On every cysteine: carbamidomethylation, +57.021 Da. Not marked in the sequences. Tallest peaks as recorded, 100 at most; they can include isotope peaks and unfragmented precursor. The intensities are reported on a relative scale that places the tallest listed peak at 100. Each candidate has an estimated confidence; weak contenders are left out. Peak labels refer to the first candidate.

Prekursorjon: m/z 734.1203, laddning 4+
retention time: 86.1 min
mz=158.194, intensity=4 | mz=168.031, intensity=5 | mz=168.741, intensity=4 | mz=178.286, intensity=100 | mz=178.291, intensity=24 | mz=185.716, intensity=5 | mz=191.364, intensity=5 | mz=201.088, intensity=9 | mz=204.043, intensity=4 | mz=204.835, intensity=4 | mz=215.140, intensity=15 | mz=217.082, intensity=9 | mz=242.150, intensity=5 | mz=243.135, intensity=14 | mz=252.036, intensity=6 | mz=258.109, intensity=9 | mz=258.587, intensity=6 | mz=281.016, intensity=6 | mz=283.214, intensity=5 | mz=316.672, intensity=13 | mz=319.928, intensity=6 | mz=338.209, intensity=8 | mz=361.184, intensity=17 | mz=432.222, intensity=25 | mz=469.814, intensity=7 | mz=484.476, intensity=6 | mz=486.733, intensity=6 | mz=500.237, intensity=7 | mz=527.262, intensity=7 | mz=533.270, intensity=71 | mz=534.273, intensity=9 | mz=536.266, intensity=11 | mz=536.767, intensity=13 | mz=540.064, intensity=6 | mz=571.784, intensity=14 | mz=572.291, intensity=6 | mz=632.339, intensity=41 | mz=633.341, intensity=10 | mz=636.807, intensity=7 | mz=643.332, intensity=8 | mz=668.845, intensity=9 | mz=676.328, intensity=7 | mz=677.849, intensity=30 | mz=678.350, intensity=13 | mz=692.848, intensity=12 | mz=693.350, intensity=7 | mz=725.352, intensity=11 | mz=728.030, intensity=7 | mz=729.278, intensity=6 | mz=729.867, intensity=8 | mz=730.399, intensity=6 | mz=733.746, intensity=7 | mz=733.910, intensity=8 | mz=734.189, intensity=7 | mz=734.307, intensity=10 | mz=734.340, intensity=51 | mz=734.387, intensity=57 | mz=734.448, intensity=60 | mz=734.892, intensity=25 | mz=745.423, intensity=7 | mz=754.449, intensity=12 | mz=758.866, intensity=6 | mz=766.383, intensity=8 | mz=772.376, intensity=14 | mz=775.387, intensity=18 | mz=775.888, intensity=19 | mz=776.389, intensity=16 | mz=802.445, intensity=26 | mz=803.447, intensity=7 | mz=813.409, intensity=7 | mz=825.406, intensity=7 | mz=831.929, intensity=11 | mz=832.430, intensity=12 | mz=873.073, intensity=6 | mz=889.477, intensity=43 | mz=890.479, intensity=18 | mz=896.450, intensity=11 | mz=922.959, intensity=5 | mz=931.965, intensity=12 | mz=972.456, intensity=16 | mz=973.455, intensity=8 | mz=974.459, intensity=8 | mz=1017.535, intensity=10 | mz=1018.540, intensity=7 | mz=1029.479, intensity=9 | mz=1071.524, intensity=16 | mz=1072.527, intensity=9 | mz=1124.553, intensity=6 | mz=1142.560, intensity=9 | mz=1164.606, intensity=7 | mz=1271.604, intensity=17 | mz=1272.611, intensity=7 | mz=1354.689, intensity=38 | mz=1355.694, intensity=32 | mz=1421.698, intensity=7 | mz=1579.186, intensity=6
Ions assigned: 533.27 is y(5), 889.48 is y(9), 632.34 is y(6), 802.45 is y(8), 432.22 is y(4), 775.89 is y(14)++ M+1, 890.48 is y(9) M+1, 775.39 is y(14)++, 361.18 is y(3), 1271.60 is b(12), 972.46 is b(9), 776.39 is y(14)++ M+2, 1071.52 is b(10), 215.14 is a(2), 243.14 is b(2), 772.38 is b(7), 316.67 is y(6)++, 931.97 is y(17)++, 832.43 is y(15)++ M+1, 896.45 is y(16)++, 831.93 is y(15)++, 633.34 is y(6) M+1, 1017.54 is y(10), 201.09 is internal EA, 258.11 is internal QE, 1142.56 is b(11), 1072.53 is b(10) M+1, 217.08 is internal SE, 534.27 is y(5) M+1, 338.21 is b(3)-H2O, 729.87 is precursor-NH3++++, 766.38 is y(14)-H2O++, 973.46 is b(9) M+1, 643.33 is b(6), 974.46 is b(9) M+2, 745.42 is y(7), 803.45 is y(8) M+1, 1421.70 is y(13), 1164.61 is y(11), 1272.61 is b(12) M+1, 500.24 is internal EIQE, 825.41 is b(8)-H2O, 1018.54 is y(10) M+1, 1124.55 is b(11)-H2O, 922.96 is y(17)-H2O++, 242.15 is internal IQ
Likeliest peptide: EIISEAEAEVAEIQEQFQSGLVTAGER, confident
Modifications: none
Formula: C125H201N33O48
Theoretical neutral mass: 2932.4302 Da
Error: +7.5 ppm
Explained intensity: 47%
Cleavages seen: 18 of 26
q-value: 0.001
Source protein: DNA-directed RNA polymerase subunit beta' (rpoC, P0A8T8)
Location: 652-678
Species: Escherichia coli
Cleavage: one end was not made by the enzyme
Order taken from the database: E1-I2, I3-A6, A8-E9, E15-Q16, G25-R27

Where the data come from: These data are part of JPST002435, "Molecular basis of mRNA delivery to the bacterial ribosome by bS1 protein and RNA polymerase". The sample was obtained from Escherichia coli. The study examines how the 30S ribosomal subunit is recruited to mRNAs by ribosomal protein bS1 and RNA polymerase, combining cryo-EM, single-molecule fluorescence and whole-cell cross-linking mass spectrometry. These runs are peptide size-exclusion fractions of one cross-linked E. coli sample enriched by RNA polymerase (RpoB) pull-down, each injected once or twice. Recorded for this sample: fraction: peptide SEC fraction 6. Cleaved with trypsin. Acquisition: HCD on Orbitrap Fusion Lumos.